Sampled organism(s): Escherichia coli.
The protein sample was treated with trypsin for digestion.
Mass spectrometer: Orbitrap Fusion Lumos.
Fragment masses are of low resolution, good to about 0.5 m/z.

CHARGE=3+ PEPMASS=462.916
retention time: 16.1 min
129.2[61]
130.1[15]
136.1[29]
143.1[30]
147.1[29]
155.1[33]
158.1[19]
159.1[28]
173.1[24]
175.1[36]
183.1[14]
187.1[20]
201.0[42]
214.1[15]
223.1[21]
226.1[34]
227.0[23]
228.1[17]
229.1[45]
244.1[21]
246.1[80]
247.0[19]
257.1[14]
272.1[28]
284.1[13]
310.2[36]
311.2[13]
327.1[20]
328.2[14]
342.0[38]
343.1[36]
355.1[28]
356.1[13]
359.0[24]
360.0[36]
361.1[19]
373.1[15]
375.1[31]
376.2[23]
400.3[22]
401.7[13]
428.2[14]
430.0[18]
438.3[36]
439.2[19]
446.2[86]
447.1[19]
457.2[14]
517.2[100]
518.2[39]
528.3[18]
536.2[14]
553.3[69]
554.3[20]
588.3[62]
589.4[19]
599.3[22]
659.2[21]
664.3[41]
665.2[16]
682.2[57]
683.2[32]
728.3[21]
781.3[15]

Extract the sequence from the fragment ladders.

Taking the precursor at m/z 462.916 with its charge of 3+, we get a neutral mass of 1385.726 Da.

Take water plus a proton (19.018) as the start and read the y series from the C-terminus:
y1 175.1: +156.1 = R
y2 246.1: +71.0 = A
y3 375.1: +129.0 = E
y4 446.2: +71.1 = A
y5 517.2: +71.0 = A
y6 588.3: +71.1 = A
y7 659.2: +70.9 = A
From the final y ion to the whole peptide (MH+): 727.5 = residues left unassigned

Reading from the N-terminal end, the b series starts at a proton (1.007):
b2 257.1: +256.1 = tentatively K/Q + K/Q
b? 528.3: +271.2 = maybe D + R; order not shown
b? 599.3: +71.0 = A
b? 728.3: +129.0 = E

From these steps alone: [gap 256.1][gap 271.2]AEAAAAEAR.

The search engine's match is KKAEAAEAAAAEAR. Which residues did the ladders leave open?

256.1 Da is KK, whose residues add up to 256.190.
271.2 Da is AEA, whose residues add up to 271.117.
Peptide mass: 1385.726 Da (calculated).

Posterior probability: 0.99
Assignments: {"517.2": "y5", "446.2": "y4", "246.1": "y2", "588.3": "y6", "129.2": "b2^2+", "229.1": "a2 or b4^2+", "518.2": "y5 iso1", "175.1": "y1", "310.2": "b3-18", "375.1": "y3", "599.3": "b6", "400.3": "b8^2+", "728.3": "b7", "659.2": "y7", "447.1": "y4 iso1", "158.1": "y1-17", "589.4": "y6 iso1", "528.3": "b5", "257.1": "b2", "428.2": "y4-18"}